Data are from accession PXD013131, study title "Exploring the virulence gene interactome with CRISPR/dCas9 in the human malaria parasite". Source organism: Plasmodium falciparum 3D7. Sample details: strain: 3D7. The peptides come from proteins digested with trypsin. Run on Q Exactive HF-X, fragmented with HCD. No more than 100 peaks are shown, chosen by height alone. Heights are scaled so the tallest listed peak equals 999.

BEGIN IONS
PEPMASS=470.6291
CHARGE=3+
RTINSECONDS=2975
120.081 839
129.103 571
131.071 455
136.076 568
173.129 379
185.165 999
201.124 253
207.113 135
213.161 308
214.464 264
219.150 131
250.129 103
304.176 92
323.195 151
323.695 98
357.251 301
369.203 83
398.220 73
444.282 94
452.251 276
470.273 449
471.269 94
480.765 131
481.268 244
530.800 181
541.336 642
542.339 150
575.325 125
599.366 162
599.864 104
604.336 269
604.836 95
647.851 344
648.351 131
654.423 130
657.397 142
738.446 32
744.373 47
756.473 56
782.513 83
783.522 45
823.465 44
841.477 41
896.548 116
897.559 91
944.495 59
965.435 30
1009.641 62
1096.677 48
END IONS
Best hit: IVTSLNKIPSPLK - 99%
Chemical formula: C65H116N16O18
Share of listed intensity explained: 39%
Backbone bonds with an ion: 9 of 12
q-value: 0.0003
Protein's organism: Plasmodium falciparum
Neutral mass: 1408.865 Da
Order not shown by the fragments: I1-V2, P11-K13
Explained peaks: 129.103 [y1-H2O], 185.165 [a2], 213.161 [b2], 357.251 [y3], 444.282 [y4], 541.336 [y5], 542.339 [y5 isotope], 599.366 [y11++], 599.864 [y11++ isotope], 654.423 [y6], 738.446 [b7-H2O], 756.473 [b7], 782.513 [y7], 783.522 [y7 isotope], 896.548 [y8], 897.559 [y8 isotope], 1009.641 [y9], 1096.677 [y10]